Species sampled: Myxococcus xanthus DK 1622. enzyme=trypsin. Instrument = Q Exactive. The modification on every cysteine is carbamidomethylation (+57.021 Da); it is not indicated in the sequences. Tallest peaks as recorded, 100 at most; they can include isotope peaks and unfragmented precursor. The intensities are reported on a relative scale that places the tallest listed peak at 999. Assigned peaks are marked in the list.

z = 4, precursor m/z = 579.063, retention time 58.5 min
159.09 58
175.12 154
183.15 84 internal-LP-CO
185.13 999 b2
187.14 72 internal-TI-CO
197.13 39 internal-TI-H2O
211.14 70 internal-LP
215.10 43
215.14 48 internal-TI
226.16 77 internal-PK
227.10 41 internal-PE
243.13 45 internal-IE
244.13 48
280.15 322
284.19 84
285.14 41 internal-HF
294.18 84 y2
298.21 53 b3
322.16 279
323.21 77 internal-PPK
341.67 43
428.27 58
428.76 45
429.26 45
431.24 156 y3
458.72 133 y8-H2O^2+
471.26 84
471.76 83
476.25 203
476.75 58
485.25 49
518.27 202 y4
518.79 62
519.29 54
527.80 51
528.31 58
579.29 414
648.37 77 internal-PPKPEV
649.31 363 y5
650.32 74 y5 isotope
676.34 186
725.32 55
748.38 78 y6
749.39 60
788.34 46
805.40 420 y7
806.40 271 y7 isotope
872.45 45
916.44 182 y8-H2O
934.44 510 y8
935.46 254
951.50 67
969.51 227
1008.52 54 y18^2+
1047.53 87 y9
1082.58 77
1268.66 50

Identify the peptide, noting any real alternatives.
#1 IALPPKPEVYGTIEGVMSHFK, probability 0.99